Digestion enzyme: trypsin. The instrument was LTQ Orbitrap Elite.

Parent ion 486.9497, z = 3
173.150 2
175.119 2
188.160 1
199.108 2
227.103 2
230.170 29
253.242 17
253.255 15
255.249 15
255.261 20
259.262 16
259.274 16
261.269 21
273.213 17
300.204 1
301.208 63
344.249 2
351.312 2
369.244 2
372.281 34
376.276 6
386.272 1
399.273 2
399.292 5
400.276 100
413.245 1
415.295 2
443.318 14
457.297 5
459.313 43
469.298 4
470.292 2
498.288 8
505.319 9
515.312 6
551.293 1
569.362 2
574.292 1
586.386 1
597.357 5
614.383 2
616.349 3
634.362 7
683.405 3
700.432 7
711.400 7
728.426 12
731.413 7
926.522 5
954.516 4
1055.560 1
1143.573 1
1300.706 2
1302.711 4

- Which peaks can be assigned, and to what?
  376.276 = y1 | 505.319 = y2 | 634.362 = y3 | 731.413 = y4 | 386.272 = b1 | 515.312 = b2 | 614.383 = b3 | 728.426 = b4 | 413.245 = b5²⁺ | 954.516 = b6 | 616.349 = y3-H2O | 926.522 = y6-H2O | 1055.560 = y7-H2O | 498.288 = b2-NH3 | 597.357 = b3-NH3 | 711.400 = b4-NH3 | 586.386 = a3 | 700.432 = a4 | 230.170 = whole tag

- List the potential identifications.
  [+229.1629]-REVNPEEK[+229.1629], probability 99%

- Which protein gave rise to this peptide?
  Phosphatidic acid phosphatase type 2/haloperoxidase domain-containing protein (MGAL_10B072157, A0A8B6G195), residues 16 to 23.

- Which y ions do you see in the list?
  y1, y2, y3 and y4.

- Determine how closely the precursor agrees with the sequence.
  From the calculated m/z, 486.9487, an error of +2.0 ppm follows.